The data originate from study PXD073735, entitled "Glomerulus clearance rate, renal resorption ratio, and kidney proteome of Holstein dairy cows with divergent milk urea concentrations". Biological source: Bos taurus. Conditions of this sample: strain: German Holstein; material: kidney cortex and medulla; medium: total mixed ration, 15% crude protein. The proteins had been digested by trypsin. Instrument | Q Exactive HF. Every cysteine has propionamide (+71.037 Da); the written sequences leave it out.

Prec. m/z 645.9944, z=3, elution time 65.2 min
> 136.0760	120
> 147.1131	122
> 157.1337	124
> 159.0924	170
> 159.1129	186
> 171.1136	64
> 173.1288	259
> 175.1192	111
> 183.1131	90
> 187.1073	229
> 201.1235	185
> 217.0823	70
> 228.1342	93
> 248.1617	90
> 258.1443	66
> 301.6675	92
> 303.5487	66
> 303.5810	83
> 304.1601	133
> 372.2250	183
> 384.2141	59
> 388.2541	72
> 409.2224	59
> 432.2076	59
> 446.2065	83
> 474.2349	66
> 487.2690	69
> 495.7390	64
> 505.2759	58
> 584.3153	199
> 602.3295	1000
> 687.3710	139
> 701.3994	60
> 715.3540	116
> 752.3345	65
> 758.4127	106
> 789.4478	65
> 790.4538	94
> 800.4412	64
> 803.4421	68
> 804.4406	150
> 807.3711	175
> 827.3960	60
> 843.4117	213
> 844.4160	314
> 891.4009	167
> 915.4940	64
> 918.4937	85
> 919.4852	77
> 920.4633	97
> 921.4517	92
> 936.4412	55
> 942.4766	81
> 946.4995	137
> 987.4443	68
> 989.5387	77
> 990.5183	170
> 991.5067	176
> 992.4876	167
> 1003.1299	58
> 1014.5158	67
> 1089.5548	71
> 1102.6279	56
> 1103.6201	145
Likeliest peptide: M(+15.99)KVQDSWVTSGVPPGFGK [0.90]
Elemental formula: C87H134N22O26S
Monoisotopic mass: 1934.9560 Da
Matched intensity: 30%
Backbone bonds with an ion: 7 of 17
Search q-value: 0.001
Order not shown by the fragments: M1-W7, T9-S10, P14-G17
Peak assignments: 147.1131 is y_1 | 159.0924 is imm. W | 187.1073 is y_2-NH3 | 301.6675 is y_6++ | 446.2065 is b_7++ | 474.2349 is int(SWVT) | 495.7390 is b_8++ | 505.2759 is y_5 | 602.3295 is y_6 | 701.3994 is y_7 | 758.4127 is y_8 | 891.4009 is b_7 | 946.4995 is y_10